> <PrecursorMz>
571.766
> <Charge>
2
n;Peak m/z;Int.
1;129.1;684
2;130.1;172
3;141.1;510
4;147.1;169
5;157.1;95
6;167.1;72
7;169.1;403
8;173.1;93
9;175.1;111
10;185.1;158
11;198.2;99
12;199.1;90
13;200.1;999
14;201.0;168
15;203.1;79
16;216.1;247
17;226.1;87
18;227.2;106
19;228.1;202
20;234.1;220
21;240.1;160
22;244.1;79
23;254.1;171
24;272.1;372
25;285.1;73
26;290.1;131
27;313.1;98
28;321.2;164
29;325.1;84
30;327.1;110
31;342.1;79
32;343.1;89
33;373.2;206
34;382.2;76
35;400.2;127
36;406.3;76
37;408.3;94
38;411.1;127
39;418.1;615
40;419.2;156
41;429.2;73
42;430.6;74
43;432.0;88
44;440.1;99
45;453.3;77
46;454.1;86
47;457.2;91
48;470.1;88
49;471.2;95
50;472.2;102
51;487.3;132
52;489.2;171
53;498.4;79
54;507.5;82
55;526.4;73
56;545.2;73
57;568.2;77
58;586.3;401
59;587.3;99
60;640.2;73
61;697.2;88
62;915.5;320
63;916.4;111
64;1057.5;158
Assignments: 147.1 y1, 373.2 y3, 487.3 y4, 244.1 y4^2, 915.5 y7, 228.1 b2, 342.1 b3, 489.2 b4, 129.1 y1-H2O, 325.1 b3-NH3, 471.2 b4-H2O, 472.2 b4-NH3, 200.1 a2
ID: QVNM[+15.9949]S[+79.9663]NILK
Estimated probability: 99%
PTMs: oxidation on M4 and phosphorylation on S5; Observed mass: 1141.517 Da

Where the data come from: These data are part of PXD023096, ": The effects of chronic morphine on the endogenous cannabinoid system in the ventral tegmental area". The sample comes from Rattus norvegicus. Experimental condition: strain: Sprague Dawley; material: ventral tegmental area tissue; extract: RIPA lysate, SDS-PAGE in-gel trypsin digest. Instrument: Orbitrap Fusion Lumos. MS2 resolution: low (0.5 m/z tolerance).